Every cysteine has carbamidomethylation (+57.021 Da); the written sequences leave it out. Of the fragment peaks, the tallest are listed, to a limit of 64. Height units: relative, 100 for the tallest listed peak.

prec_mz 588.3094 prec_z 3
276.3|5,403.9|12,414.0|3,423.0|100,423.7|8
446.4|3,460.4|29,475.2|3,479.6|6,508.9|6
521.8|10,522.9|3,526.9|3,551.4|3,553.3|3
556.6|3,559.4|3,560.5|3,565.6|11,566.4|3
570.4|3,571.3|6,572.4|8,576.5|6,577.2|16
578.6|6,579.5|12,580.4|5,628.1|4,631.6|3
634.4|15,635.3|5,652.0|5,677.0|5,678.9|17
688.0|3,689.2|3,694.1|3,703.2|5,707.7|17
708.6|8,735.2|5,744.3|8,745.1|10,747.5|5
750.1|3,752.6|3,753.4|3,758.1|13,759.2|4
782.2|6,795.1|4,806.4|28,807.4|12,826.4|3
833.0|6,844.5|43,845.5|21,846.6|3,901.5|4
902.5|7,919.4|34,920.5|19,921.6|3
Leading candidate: TEGGQVYAIPLGGMLTR [99%]
Mods: none; Elemental formula: C77H127N21O24S; Monoisotopic mass: 1761.9084 Da; Explained intensity: 64%; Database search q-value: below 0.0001; Observed mass: 1761.906 Da
What each peak is: 403.9 = b8++, 423.0 = y8++, 460.4 = b9++, 565.6 = b11++, 572.4 = b6, 577.2 = y5, 634.4 = y6, 635.3 = y6 iso1, 678.9 = b14-H2O++, 744.3 = b15++, 747.5 = y7, 758.1 = y15-H2O++, 806.4 = b8, 807.4 = b8 iso1, 844.5 = y8, 845.5 = y8 iso1, 901.5 = b9-H2O, 919.4 = b9, 920.5 = b9 iso1

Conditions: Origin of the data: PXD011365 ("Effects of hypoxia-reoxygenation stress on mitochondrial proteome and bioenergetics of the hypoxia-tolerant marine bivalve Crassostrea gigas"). Derived from Magallana gigas. Experimental condition: material: gill mitochondria; extract: phosphoprotein-enriched mitochondrial proteins. The proteins were cleaved with trypsin. Low-resolution MS/MS; allow 0.5 m/z on fragment masses.